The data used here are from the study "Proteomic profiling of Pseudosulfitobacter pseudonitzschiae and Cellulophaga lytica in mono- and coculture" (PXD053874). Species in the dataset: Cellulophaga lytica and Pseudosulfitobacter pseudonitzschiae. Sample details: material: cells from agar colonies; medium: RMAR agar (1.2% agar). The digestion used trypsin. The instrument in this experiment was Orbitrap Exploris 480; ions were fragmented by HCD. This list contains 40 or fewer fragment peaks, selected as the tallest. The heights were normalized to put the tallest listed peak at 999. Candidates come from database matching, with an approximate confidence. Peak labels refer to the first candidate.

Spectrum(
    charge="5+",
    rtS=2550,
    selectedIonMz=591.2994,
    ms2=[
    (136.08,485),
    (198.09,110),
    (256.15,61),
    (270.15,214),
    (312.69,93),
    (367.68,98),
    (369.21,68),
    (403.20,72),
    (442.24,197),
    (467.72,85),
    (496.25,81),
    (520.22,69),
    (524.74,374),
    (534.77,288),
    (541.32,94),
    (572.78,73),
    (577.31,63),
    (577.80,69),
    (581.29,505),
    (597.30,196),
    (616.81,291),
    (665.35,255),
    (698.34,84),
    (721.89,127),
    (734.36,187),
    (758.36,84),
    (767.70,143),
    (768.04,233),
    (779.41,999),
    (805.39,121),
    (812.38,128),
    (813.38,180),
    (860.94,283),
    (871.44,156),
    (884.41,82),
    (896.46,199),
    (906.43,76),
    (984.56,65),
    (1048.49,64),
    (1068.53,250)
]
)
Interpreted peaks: y4+ at 496.25; y5+ +T at 597.30; y6+ +H at 734.36; y6++ at 367.68; y7+ +A at 805.39; y7++ at 403.20; y8++ +E at 467.72; y9+ +N at 1048.49; y9++ at 524.74; y10++ +L at 581.29; y11++ +A at 616.81; y12++ +Y at 698.34; y20+++ at 767.70; b4+ at 442.24; b5++ +P at 270.15; b12++ at 665.35; b13++ +I at 721.89; b14++ +D at 779.41; b15++ +Y at 860.94; b16++ +A at 896.46; y10-NH3++ at 572.78; imm Y at 136.08; y20+++ iso1 at 768.04
Proposed sequence: DGRIPLSTFRADIDYALNEAHTTYGR (very high, 99%)
Elemental formula: C129H198N38O42
Error: +2.7 ppm
Share of listed intensity explained: 73%
Bond coverage: 14 of 25
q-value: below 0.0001
Observed mass: 2951.461 Da
Order taken from the database: D1-I4, S7-D12, T23-R26